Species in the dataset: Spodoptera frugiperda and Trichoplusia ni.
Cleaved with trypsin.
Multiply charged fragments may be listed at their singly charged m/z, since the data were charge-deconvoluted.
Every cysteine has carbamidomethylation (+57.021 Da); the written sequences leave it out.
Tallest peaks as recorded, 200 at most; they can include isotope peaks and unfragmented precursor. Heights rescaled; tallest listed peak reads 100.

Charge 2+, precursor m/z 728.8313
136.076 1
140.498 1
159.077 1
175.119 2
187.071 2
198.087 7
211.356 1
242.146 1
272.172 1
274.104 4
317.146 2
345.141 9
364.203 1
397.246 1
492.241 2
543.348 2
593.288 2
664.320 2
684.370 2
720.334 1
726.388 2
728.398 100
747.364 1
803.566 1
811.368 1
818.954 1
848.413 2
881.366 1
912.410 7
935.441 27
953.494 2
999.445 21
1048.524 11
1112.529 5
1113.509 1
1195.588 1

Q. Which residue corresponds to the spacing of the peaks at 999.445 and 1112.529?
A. Taking the difference yields 113.084, in agreement with leucine or isoleucine (L/I), residue mass 113.084.

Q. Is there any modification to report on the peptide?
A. Yes, the peptide bears oxidation on M8.

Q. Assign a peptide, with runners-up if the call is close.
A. ASGEISTM[+15.9949]ATWMR
Confidence in the match: 0.99

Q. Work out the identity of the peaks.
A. 159.077 b2, 175.119 y1, 187.071 int GE, 198.087 b3-H2O, 274.104 int SGE, 317.146 a4, 345.141 b4, 492.241 y3, 593.288 y4, 664.320 y5, 747.364 y6-CH4SO, 811.368 y6, 848.413 y7-CH4SO, 912.410 y7, 935.441 y8-CH4SO, 999.445 y8, 1048.524 y9-CH4SO, 1112.529 y9

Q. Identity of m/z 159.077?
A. The ion b2 gives the peak at m/z 159.077; it corresponds to the first 2 residues (AS), charge 1+.

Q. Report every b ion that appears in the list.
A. b2 and b4.

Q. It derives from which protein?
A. Glutamate--cysteine ligase (LOC113492726, A0A7E5VCZ2, Trichoplusia ni), residues 589 to 601.

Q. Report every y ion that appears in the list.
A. y1, y3, y4, y5, y6, y7, y8 and y9.